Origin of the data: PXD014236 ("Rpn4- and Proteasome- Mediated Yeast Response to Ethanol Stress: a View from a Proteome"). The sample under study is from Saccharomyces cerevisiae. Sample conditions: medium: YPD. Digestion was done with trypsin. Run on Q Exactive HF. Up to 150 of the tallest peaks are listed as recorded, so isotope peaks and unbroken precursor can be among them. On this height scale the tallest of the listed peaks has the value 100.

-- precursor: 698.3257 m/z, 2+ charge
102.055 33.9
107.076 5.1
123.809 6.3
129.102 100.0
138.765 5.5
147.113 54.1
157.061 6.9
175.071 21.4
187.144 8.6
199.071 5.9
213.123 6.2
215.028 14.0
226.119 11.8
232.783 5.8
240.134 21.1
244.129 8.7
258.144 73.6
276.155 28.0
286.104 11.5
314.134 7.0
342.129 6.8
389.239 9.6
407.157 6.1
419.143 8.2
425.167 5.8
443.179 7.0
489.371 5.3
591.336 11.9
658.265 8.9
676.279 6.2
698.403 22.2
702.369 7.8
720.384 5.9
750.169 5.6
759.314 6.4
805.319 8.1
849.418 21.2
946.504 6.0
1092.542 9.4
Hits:
1. SSEDKEETTIEK - firm, 99%
Chemical formula: C56H94N14O27; Mass error: -3.2 ppm; Explained intensity: 72%; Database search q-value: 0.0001; Protein: Pre-rRNA-processing protein ESF1 (ESF1, Q06344); Position in protein: 424-435
Explained peaks: 147.113 y1, 276.155 y2, 389.239 y3, 591.336 y5, 720.384 y6, 849.418 y7, 1092.542 y9, 175.071 b2, 419.143 b4, 676.279 b6, 805.319 b7, 129.102 y1-H2O, 258.144 y2-H2O, 702.369 y6-H2O, 157.061 b2-H2O, 286.104 b3-H2O, 658.265 b6-H2O, 244.129 DK internal, 102.055 imm(E)